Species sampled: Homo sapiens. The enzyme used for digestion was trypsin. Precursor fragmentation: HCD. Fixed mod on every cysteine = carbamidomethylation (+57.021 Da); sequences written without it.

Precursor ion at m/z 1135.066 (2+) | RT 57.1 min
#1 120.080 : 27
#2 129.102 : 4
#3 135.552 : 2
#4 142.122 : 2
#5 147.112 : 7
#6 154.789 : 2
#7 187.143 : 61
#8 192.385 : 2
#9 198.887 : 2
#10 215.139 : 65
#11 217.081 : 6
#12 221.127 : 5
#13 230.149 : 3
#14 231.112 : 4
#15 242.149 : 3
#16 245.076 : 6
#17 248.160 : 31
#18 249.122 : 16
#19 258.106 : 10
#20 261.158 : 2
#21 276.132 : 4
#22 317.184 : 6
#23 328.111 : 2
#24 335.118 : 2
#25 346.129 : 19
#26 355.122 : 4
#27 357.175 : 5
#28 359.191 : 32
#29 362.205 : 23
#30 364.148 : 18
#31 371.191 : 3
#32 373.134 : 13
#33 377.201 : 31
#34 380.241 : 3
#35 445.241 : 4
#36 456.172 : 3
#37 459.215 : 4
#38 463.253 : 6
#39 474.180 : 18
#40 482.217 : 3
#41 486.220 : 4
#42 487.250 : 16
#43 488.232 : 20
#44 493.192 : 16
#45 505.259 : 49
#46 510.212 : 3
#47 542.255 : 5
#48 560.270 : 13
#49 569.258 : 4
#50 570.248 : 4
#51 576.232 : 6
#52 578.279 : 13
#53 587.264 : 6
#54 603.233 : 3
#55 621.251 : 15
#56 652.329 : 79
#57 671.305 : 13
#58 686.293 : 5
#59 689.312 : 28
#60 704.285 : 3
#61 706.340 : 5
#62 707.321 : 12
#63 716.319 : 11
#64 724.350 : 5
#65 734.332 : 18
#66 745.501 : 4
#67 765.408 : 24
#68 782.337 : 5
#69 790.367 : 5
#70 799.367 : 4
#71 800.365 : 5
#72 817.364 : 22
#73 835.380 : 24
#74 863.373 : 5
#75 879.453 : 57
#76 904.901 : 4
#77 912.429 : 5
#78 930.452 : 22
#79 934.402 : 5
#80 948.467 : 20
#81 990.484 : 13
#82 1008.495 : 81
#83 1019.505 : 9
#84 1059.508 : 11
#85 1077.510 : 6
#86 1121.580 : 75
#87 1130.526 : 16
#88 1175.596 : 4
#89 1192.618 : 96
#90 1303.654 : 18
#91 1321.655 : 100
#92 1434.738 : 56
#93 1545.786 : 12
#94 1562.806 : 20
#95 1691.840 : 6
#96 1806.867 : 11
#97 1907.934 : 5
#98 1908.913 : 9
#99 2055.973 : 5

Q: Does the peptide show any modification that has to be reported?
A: None to report.

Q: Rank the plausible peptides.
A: {"TIFTDEQLEALENLFQETK": "high, 99%"}

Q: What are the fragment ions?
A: 120.080 is F immonium | 129.102 is y1-H2O | 147.112 is y1 | 187.143 is a2 | 215.139 is b2 | 217.081 is int. TD | 221.127 is int. FT-CO | 230.149 is y2-H2O | 231.112 is int. FT-H2O | 242.149 is int. QL | 245.076 is int. DE | 248.160 is y2 | 249.122 is int. FT | 258.106 is int. EQ | 261.158 is int. IF | 276.132 is int. FQ | 355.122 is int. DEQ-H2O | 357.175 is int. LEN | 359.191 is y3-H2O | 362.205 is b3 | 364.148 is int. FTD | 371.191 is int. EQL | 373.134 is int. DEQ | 377.201 is y3 | 445.241 is b4-H2O | 463.253 is b4 | 474.180 is int. TDEQ | 486.220 is int. DEQL | 487.250 is y4-H2O | 488.232 is y4-NH3 | 493.192 is int. FTDE | 505.259 is y4 | 560.270 is b5-H2O | 578.279 is b5 | 652.329 is y5 | 689.312 is b6-H2O | 707.321 is b6 | 765.408 is y6 | 817.364 is b7-H2O | 835.380 is b7 | 879.453 is y7 | 930.452 is b8-H2O | 948.467 is b8 | 990.484 is y8-H2O | 1008.495 is y8 | 1077.510 is b9 | 1121.580 is y9 | 1130.526 is b10-H2O | 1175.596 is y10-NH3 | 1192.618 is y10 | 1303.654 is y11-H2O | 1321.655 is y11 | 1434.738 is y12 | 1545.786 is y13-NH3 | 1562.806 is y13 | 1691.840 is y14 | 1806.867 is y15

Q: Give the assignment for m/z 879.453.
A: The peak at m/z 879.453 comes from y7, that is, the last 7 residues (NLFQETK), charge 1+.

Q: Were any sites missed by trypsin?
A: Zero missed sites.